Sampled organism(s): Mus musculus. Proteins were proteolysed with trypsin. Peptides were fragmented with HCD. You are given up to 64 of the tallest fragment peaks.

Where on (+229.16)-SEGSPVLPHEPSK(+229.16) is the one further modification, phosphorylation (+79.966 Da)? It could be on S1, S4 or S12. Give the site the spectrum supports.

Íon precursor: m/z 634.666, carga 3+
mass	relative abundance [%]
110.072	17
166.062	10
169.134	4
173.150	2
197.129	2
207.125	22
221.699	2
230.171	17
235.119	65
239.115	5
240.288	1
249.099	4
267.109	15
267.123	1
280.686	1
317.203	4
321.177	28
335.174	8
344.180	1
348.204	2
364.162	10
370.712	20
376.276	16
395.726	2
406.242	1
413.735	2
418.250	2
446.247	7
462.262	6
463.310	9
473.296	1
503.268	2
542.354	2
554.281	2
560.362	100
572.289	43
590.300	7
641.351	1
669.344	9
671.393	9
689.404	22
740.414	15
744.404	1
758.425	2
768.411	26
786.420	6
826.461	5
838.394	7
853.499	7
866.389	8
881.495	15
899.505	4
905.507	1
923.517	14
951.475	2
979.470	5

site: S4 | peptide: (+229.16)-SEGS(+79.97)PVLPHEPSK(+229.16). Fits S4, not S1: b1 at 317.203, b2 at 446.247 and b3 at 503.268. ion(s): y3 at 560.362, y4 at 689.404 and y6 at 923.517 | fits: S4 | does not fit: S12.

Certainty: 99%
Peak identities:
- 560.362: y3
- 235.119: internal PH
- 572.289: b4-H3PO4
- 768.411: b6-H3PO4
- 689.404: y4
- 207.125: internal PH-CO
- 110.072: immonium H
- 230.171: whole tag
- 376.276: y1
- 267.109: internal HE
- 881.495: b7-H3PO4
- 923.517: y6
- 364.162: internal PHE
- 671.393: y4-H2O
- 669.344: b5-H3PO4
- 463.310: y2
- 866.389: b6
- 446.247: b2
- 838.394: a6
- 462.262: y6^2
- 239.115: internal HE-CO
- 979.470: b7
- 826.461: y5
- 249.099: internal HE-H2O
- 169.134: internal PV-CO
- 317.203: b1
- 503.268: b3
- 418.250: a2
- 348.204: internal LPH
- 413.735: y5^2
- 951.475: a7
- 542.354: y3-H2O
- 197.129: internal PV
- 905.507: y6-H2O
- 744.404: y12-H3PO4^2
- 280.686: y3^2